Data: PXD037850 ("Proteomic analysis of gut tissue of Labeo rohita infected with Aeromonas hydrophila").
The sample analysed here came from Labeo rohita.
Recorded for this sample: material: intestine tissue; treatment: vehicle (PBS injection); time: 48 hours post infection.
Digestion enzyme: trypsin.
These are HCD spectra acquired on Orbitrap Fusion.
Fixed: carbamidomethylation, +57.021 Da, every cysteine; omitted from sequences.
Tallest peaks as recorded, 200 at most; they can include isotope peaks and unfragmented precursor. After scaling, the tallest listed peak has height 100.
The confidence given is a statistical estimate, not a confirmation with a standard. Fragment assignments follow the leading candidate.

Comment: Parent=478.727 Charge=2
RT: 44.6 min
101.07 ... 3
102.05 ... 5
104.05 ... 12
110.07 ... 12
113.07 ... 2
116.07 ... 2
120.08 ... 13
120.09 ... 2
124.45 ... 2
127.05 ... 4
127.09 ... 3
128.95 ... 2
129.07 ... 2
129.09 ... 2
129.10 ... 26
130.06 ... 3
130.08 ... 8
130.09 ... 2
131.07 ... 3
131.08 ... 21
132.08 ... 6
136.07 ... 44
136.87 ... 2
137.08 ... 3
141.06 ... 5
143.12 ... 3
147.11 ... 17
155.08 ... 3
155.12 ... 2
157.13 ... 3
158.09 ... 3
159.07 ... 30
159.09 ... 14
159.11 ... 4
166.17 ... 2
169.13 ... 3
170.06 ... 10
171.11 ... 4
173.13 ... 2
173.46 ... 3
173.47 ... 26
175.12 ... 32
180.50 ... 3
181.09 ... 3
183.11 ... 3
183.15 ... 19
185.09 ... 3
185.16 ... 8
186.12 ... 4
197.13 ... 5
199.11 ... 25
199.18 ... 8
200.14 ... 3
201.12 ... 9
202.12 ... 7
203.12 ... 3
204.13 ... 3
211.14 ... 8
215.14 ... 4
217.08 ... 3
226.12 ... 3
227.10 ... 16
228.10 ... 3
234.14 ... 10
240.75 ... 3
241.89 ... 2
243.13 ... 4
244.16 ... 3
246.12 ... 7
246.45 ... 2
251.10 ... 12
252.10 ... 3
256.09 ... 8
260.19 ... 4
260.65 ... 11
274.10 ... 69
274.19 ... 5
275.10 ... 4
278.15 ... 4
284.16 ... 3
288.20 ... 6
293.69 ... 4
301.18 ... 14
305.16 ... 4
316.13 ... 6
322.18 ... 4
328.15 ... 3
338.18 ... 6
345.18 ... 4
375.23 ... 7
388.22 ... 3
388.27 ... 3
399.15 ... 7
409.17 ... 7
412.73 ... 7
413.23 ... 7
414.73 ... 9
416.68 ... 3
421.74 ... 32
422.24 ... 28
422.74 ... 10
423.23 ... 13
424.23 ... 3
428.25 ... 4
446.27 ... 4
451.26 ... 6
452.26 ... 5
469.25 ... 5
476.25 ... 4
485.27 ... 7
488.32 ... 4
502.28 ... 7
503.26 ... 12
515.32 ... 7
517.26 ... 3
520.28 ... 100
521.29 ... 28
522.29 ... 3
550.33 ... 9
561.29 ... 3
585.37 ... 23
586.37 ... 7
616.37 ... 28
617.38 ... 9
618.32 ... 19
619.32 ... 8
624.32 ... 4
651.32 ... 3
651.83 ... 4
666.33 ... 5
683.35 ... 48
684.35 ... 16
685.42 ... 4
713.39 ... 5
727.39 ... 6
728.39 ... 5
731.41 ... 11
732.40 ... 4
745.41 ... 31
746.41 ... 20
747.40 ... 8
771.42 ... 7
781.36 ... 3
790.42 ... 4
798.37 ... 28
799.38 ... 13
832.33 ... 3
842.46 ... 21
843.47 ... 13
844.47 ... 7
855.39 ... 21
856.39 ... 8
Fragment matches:
120.08 immonium F
131.08 a2
136.07 immonium Y
137.08 immonium Y isotope
141.06 b2-H2O
158.09 y1-NH3
159.07 b2
171.11 internal PT-CO
175.12 y1
181.09 internal PT-H2O
199.11 internal PT
256.09 b3-H2O
260.65 y4^2+
274.10 b3
275.10 b3 isotope
305.16 y2-NH3
322.18 y2
423.23 y3
424.23 y3 isotope
503.26 y4-NH3
520.28 y4
521.29 y4 isotope
522.29 y4 2nd isotope
683.35 y5
684.35 y5 isotope
798.37 y6
799.38 y6 isotope
855.39 y7
856.39 y7 isotope
Sequence: TGDYPTFR
Chance of being right: 99%
Mods: none | Cleavages seen: 7 of 7 | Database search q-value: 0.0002 | From protein: Fibronectin (ROHU_018088, A0A498NCX8) | Residues: 1804-1811 | Precursor neutral mass: 955.439 Da | Order not shown by the fragments: none
Apparently also in the isolation window: LPETQLVR, charge 2, m/z 478.28; its peaks: b2 211.14, y2 274.19, y4 515.32, y5 616.37, y6 745.41, y7 842.46